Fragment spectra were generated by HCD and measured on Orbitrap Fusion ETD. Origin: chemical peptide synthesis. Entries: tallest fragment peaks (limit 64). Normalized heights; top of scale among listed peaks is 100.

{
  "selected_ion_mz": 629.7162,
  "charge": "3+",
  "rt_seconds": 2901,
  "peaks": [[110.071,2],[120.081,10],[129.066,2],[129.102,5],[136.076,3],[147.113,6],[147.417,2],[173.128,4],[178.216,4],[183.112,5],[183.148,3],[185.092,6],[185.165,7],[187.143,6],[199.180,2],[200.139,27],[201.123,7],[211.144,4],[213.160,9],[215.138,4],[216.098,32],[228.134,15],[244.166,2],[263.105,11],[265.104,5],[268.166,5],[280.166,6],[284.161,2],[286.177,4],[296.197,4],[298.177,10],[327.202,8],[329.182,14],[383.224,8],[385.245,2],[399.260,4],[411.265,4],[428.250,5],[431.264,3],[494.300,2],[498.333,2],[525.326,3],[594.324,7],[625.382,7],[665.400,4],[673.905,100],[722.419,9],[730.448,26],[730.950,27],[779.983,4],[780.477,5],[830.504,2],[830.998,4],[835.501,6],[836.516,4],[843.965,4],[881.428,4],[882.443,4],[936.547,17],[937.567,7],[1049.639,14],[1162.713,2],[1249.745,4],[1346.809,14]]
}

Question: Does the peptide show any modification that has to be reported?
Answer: No modifications to list.

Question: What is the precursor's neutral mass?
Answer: First m/z − 1.00728, then × 3: 1886.127 Da.

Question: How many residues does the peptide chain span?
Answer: Length: 17 residues.

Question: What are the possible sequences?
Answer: LVTINPSIITLKYGNLK (98%)

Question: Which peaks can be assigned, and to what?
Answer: 129.10 (y1-H2O); 136.08 (imm(Y)); 147.11 (y1); 173.13 (int VT-CO); 183.11 (int VT-H2O); 185.09 (int PS); 185.17 (a2); 187.14 (int TI-CO); 200.14 (int IN-CO); 201.12 (int VT); 213.16 (b2); 215.14 (int TI); 228.13 (int IN); 280.17 (int PSI-H2O); 296.20 (b3-H2O); 298.18 (int PSI); 329.18 (int TIN); 411.27 (int PSII); 428.25 (int VTIN); 431.26 (y4); 525.33 (y9(2+)); 594.32 (y5); 625.38 (y11(2+)); 665.40 (y12-NH3(2+)); 673.91 (y12(2+)); 722.42 (y6); 835.50 (y7); 836.52 (y7 M+1); 936.55 (y8); 1049.64 (y9); 1162.71 (y10); 1249.75 (y11); 1346.81 (y12)